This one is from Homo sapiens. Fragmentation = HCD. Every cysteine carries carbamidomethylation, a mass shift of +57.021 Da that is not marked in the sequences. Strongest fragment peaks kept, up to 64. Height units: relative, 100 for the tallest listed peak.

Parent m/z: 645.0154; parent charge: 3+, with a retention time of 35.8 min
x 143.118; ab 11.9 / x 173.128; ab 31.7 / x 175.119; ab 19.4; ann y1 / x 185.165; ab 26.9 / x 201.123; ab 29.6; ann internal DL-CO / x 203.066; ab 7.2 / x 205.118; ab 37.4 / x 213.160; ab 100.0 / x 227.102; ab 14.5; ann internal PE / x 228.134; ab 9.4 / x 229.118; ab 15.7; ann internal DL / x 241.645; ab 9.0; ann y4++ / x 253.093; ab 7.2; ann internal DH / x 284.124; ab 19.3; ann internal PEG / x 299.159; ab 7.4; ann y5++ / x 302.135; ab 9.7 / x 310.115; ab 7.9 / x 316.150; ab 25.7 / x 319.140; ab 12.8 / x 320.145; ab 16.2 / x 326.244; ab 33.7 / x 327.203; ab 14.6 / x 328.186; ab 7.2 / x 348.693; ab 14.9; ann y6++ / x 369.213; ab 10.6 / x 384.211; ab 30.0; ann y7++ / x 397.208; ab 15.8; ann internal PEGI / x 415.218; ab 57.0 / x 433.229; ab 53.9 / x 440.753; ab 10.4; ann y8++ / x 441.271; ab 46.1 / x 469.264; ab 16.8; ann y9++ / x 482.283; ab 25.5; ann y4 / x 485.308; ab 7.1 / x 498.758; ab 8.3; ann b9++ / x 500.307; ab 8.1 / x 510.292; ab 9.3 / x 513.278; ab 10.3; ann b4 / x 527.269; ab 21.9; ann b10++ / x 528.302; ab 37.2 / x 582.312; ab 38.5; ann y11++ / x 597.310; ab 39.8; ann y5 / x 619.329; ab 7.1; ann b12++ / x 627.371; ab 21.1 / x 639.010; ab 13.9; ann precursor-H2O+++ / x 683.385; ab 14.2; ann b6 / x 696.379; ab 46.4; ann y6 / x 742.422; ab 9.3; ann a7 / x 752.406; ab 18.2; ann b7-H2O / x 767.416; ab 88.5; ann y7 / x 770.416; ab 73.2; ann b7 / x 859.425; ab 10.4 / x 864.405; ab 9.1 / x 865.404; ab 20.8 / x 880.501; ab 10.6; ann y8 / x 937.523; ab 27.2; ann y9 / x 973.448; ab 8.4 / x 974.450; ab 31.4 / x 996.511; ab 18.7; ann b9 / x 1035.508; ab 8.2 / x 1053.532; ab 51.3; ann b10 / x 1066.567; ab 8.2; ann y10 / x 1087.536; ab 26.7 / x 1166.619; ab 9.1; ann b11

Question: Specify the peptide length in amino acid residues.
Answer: Residue count: 18.

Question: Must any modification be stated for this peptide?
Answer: Modifications to report: none.

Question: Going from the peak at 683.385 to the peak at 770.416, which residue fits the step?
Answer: The residue matching the gap of 87.031 is serine (S), residue mass 87.032.

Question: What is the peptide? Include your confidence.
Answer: IRQDLGSPEGIAVDHLGR
Reliability: 99%